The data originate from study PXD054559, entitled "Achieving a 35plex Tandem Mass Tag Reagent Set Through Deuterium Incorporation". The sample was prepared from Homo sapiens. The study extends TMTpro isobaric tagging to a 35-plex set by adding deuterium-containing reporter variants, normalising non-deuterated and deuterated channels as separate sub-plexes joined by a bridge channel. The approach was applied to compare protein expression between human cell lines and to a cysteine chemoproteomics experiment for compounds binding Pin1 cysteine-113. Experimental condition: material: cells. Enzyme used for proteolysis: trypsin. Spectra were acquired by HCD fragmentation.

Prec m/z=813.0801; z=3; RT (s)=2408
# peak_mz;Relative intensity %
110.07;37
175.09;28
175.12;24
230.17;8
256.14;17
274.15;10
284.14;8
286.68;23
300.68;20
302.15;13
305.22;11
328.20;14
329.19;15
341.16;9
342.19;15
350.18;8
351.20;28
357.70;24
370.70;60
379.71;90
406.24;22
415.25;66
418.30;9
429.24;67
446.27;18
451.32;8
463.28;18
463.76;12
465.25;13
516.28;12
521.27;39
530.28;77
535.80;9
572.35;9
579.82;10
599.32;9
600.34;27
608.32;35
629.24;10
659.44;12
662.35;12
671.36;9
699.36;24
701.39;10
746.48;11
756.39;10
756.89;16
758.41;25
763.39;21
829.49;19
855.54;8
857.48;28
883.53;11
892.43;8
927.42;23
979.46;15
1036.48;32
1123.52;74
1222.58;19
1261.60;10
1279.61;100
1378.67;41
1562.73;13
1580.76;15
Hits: {"[TMTpro]-GTHTGVW[Oxidation]VGVSGSETSEALSR": "90%"}
Formula: C97[13C]7H166N28[15N]2O37
Matched intensity: 71%
Protein's organism: Homo sapiens
Measured neutral mass: 2436.218 Da
Marked peaks: 1279.61 y13; 379.71 b5^2; 530.28 b7^2; 1123.52 y11; 429.24 b6^2; 370.70 b5-H2O^2; 1378.67 y14; 521.27 b7-H2O^2; 110.07 immonium H; 608.32 b9^2; 1036.48 y10; 857.48 b6; 351.20 b4^2; 600.34 b3; 758.41 b5; 175.12 y1; 763.39 y7; 300.68 b3^2; 829.49 a6; 1222.58 y12; 446.27 y4; 463.28 b2; 1580.76 y15; 342.19 b4-H2O^2; 979.46 y9; 1562.73 y15-H2O; 302.15 internal-VW[Oxidation]; 662.35 y6; 305.22 tag ion; 579.82 b8^2; 274.15 internal-VW[Oxidation]-CO; 1261.60 y13-H2O; 701.39 b4; 599.32 b9-H2O^2; 572.35 a3; 892.43 y8